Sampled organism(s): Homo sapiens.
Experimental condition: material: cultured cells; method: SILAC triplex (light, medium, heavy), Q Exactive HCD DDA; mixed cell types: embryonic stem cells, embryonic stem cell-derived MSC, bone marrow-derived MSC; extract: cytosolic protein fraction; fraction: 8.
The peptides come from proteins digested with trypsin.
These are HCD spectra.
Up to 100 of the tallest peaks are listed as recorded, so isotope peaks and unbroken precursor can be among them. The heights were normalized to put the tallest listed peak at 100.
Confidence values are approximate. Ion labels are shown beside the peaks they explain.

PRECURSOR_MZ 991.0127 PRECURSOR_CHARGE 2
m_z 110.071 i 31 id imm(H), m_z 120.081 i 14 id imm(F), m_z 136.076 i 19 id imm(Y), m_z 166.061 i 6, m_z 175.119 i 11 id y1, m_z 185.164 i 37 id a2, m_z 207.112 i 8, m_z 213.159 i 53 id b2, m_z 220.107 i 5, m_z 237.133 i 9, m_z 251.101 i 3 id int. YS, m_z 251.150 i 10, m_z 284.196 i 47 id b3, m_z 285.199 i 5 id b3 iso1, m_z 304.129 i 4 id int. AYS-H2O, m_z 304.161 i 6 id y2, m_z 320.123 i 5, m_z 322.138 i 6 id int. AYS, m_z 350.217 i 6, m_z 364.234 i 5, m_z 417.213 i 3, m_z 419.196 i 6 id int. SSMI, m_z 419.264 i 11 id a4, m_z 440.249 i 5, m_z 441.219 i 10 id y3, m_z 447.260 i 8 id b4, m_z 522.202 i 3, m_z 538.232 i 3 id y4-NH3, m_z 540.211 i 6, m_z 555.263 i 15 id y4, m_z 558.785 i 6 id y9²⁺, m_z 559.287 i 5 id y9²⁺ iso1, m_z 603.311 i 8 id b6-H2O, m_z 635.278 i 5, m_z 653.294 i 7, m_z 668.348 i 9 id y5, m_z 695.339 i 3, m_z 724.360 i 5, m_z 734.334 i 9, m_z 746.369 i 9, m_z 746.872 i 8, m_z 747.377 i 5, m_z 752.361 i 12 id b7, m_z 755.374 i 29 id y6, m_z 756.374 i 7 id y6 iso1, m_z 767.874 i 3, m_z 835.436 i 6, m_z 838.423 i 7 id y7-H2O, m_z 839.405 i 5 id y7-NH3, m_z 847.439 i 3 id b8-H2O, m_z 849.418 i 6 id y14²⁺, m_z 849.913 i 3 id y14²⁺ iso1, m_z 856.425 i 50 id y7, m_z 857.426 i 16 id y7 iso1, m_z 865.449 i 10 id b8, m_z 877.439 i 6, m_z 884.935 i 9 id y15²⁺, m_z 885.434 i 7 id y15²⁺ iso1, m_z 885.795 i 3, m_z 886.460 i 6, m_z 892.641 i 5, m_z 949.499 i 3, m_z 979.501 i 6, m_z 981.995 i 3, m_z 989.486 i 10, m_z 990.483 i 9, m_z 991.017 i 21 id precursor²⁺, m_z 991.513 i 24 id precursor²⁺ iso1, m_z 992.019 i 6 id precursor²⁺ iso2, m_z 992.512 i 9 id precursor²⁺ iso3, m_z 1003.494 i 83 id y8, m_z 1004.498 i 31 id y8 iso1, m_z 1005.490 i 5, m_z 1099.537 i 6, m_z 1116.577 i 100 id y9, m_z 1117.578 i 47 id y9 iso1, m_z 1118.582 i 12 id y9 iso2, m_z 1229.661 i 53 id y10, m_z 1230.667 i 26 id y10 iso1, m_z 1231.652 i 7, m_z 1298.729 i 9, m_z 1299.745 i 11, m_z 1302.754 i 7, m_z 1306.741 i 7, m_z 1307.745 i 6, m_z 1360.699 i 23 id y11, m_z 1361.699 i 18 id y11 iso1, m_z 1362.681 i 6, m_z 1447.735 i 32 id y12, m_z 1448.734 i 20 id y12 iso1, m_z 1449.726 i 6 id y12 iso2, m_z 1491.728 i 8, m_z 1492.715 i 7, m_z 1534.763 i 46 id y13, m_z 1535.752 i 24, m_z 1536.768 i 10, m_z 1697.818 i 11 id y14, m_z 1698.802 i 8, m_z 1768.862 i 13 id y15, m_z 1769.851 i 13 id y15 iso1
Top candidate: IVAYSSMILFTSLNHER (99%)
PTMs: none
Formula: C89H141N23O26S
Calculated mass: 1980.0139 Da
Explained intensity: 78%
Organism: Homo sapiens
Order not fixed by the main ion series: I1-V2